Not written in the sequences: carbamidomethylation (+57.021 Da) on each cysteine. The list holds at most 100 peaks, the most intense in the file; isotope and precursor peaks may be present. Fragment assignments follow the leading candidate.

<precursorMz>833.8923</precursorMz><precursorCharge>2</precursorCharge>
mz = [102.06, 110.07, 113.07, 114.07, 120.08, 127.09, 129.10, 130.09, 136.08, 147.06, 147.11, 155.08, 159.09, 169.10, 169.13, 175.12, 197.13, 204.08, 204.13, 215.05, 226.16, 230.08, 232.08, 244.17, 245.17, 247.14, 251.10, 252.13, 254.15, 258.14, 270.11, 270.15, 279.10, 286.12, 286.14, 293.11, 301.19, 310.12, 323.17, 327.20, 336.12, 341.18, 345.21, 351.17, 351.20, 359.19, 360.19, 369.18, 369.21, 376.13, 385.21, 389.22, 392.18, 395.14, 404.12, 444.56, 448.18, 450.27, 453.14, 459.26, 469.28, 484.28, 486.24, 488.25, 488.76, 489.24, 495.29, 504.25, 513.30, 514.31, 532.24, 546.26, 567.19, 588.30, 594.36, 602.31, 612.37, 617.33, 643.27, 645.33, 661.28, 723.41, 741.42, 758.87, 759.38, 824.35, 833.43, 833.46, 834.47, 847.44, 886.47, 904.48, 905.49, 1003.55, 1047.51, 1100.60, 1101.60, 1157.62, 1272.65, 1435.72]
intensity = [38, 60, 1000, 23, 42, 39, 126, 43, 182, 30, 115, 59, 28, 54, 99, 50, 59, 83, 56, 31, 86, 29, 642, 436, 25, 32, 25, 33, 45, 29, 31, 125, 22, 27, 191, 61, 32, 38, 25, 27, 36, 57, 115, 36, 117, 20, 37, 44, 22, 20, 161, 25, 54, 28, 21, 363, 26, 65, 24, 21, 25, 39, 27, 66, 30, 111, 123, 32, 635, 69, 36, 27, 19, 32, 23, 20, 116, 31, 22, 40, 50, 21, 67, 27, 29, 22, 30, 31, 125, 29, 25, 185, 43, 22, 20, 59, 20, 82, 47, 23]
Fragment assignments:
y1 +K 147.11
y2 +P 244.17
y3 +T 345.21
y5 +PA 513.30
y6 +V 612.37
y7 +E 741.42
y8 +Y 904.48
y9 +V 1003.55
y10 +P 1100.60
y11 +G 1157.62
y12 +D 1272.65
y13 +Y 1435.72
b2 +[Carbamyl]-GM 232.08
b3 +Y 395.14
b5 +DG 567.19
y1-H2O 129.10
y1-NH3 130.09
y2-H2O 226.16
y3-H2O 327.20
y5-H2O 495.29
y6-H2O 594.36
y7-H2O 723.41
y8-H2O 886.47
a2 204.08
GP-CO internal 127.09
GP internal 155.08
PA internal 169.10
PV-CO internal 169.13
PV internal 197.13
YD-CO internal 251.10
PAT-H2O internal 252.13
GPV internal 254.15
DGP internal 270.11
PAT internal 270.15
YD internal 279.10
YE internal 293.11
YDG internal 336.12
PVY internal 360.19
DGPV internal 369.18
VPAT internal 369.21
VYE internal 392.18
PVYE internal 489.24
PVYEV internal 588.30
imm(E) 102.06
imm(Y) 136.08
y2 M+1 245.17
y5 M+1 514.31
y8 M+1 905.49
y10 M+1 1101.60
Putative peptide: [Carbamyl]-GMYDGPVYEVPATPK 99%
Bonds covered: 12 of 14
From protein: Dihydropyrimidinase-related protein 1 (CRMP1, Q14194)
Residues the ladder does not order: G1-M2, P11-A12

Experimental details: Organism: Homo sapiens. Sample conditions: clinical group: histologically normal; time: fetal; material: brain; extract: SDS-PAGE gel protein fractionation; method: gel fractionation, LTQ Orbitrap Velos; fraction: 13. The sample was digested using trypsin. MS/MS fragmentation: HCD.